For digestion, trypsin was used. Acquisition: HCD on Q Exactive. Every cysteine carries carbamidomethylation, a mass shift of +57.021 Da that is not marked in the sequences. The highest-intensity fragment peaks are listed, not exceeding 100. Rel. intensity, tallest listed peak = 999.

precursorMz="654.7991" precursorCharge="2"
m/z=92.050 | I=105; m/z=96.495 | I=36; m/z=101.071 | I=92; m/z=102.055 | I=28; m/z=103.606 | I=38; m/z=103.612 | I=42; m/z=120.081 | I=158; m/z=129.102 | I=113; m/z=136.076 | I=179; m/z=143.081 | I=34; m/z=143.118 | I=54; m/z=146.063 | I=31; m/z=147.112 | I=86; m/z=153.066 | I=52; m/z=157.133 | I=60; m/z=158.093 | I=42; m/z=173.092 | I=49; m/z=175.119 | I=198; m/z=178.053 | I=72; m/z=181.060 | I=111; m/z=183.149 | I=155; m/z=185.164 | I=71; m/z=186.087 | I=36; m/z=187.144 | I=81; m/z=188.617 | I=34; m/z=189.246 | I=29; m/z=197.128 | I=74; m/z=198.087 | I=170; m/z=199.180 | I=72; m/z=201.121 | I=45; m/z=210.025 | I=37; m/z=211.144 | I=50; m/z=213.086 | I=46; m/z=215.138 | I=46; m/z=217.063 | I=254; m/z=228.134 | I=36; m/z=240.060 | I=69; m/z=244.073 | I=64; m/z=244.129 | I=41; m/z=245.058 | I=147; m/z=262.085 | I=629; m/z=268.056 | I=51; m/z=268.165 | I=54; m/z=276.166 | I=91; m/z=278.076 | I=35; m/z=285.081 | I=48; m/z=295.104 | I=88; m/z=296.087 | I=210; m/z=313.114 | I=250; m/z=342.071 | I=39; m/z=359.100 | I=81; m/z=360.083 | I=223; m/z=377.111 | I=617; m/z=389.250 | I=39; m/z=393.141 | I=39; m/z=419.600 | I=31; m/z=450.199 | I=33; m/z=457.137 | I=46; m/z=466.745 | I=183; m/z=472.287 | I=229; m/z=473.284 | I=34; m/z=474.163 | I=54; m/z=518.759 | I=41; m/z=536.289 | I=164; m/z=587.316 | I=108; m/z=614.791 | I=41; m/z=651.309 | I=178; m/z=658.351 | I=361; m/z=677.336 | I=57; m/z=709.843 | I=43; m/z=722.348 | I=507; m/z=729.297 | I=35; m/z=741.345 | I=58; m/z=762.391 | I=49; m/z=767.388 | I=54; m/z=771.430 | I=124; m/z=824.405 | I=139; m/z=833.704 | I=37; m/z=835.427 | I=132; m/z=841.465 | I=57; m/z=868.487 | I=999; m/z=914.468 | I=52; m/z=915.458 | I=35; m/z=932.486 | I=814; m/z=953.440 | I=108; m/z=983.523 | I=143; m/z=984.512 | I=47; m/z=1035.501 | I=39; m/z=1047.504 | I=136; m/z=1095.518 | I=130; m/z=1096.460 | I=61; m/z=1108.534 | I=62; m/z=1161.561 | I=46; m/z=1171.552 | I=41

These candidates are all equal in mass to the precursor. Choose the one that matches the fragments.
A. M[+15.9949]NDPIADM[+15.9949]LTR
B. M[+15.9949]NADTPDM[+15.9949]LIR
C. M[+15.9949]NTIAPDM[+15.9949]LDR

M[+15.9949]NDPIADM[+15.9949]LTR, labeled A.

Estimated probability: 99%
Identified fragments: y1-NH3 = 158.093, y1 = 175.119, PI-CO internal = 183.149, LT-CO internal = 187.144, LT-H2O internal = 197.128, b2-CH4SO = 198.087, PI internal = 211.144, DP internal = 213.086, LT internal = 215.138, b2-H2O = 244.073, b2-NH3 = 245.058, b2 = 262.085, y2 = 276.166, b3-CH4SO = 313.114, b3-H2O = 359.100, b3-NH3 = 360.083, b3 = 377.111, y3 = 389.250, b4-NH3 = 457.137, y8++ = 466.745, y4-CH4SO = 472.287, b4 = 474.163, y4 = 536.289, y5-CH4SO = 587.316, y5 = 651.309, y6-CH4SO = 658.351, y6 = 722.348, y7-CH4SO = 771.430, y7 = 835.427, y8-CH4SO = 868.487, y8-H2O = 914.468, y8-NH3 = 915.458, y8 = 932.486, y9 = 1047.504, y10 = 1161.561